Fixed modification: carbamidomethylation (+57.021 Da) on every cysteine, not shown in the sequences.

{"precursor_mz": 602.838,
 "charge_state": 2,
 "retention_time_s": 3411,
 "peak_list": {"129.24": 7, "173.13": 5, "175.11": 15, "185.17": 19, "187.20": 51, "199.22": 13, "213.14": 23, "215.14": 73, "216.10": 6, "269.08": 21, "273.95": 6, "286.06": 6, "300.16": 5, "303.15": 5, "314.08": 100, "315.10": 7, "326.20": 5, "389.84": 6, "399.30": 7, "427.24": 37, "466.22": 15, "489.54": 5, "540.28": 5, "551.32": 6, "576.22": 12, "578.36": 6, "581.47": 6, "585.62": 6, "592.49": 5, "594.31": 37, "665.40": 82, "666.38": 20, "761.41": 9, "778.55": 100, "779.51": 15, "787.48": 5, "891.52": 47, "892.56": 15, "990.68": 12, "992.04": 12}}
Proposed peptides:
  DVVIIAQYQR [very high, 99%]
Modified residues: none
Calculated mass: 1203.6612 Da
Matched intensity: 75%
Bonds covered: 7 of 9
Neutral mass: 1203.661 Da
Marked peaks:
- y1, 175.11
- a2, 187.20
- b2, 215.14
- y2, 303.15
- b3, 314.08
- y6^2, 389.84
- a4, 399.30
- b4, 427.24
- y3, 466.22
- b5, 540.28
- y4-H2O, 576.22
- y5, 665.40
- y5+i, 666.38
- y6-NH3, 761.41
- y6, 778.55
- y6+i, 779.51
- y7, 891.52
- y7+i, 892.56
- y8, 990.68

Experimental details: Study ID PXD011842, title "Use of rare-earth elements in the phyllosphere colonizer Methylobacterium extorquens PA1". Source species: Methylorubrum extorquens PA1. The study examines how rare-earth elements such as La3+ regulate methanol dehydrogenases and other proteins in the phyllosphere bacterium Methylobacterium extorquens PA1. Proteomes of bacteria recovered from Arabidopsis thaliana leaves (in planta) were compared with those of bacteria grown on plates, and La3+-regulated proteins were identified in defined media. Recorded for this sample: strain: PA1; material: bacterial cells; setting: in planta (Arabidopsis thaliana phyllosphere). Proteolysis was carried out with trypsin. Precursors were fragmented using HCD; instrument: Orbitrap Fusion. MS2 resolution: low (0.5 m/z tolerance).